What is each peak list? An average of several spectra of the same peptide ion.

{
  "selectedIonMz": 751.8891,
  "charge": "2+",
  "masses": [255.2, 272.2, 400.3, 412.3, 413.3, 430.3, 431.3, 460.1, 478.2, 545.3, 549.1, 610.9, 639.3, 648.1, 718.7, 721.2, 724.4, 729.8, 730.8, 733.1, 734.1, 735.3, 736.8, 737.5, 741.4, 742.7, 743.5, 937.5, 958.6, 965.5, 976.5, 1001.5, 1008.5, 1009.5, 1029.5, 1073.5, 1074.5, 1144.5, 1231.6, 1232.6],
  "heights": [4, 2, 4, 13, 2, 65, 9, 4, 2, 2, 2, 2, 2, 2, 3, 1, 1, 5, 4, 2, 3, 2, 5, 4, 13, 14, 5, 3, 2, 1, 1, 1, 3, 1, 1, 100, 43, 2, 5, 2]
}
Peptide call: Q(-17.03)PPTAAGRPVDASPR
How sure: near certain, 99%
Other possibilities: none
Chemical formula: C64H103N21O21; Share of listed intensity explained: 85%; Order taken from the database: Q1-P2, P3-A5, A6-R8, P9-V10, P14-R15
Matched peaks: 255.2 [y2-NH3], 272.2 [y2], 412.3 [y4-H2O], 430.3 [y4], 431.3 [y4 iso1], 460.1 [b5-H2O], 478.2 [b5], 545.3 [y5], 648.1 [y13++], 741.4 [y7], 742.7 [precursor-H2O++], 937.5 [y9-NH3], 958.6 [b10], 1008.5 [y10-NH3], 1009.5 [y10-NH3 iso1], 1073.5 [b11], 1074.5 [b11 iso1], 1144.5 [b12], 1231.6 [b13], 1232.6 [b13 iso1]

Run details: The sample derives from Rattus norvegicus. Fragmentation: CID. Fragments were measured at unit resolution, so match them within 0.5 m/z.